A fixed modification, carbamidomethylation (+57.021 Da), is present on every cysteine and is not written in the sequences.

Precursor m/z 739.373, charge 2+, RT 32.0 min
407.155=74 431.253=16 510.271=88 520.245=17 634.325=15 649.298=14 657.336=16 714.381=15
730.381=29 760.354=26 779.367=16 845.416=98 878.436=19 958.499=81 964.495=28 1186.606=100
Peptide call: YQDLISTFPHEK (confidence 0.99)
PTMs: none | Elemental formula: C68H100N16O21 | Cleavages seen: 6 of 11 | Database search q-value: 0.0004 | Measured neutral mass: 1476.731 Da | Order not shown by the fragments: Y1-Q2, S6-T7, P9-K12
Peaks accounted for:
407.155=74[b_3] 431.253=16[?] 510.271=88[y_4] 520.245=17[b_4] 634.325=15[?] 649.298=14[?] 657.336=16[y_5] 714.381=15[?]
730.381=29[?] 760.354=26[?] 779.367=16[?] 845.416=98[y_7] 878.436=19[?] 958.499=81[y_8] 964.495=28[?] 1186.606=100[y_10]

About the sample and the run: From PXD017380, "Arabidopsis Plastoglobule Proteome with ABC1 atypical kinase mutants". Sample species: Arabidopsis thaliana. Recorded for this sample: strain: Col-0; time: 2.5 weeks growth; medium: soil, 16 hour photoperiod. Proteins were cut into peptides with trypsin. Instrument: Q Exactive.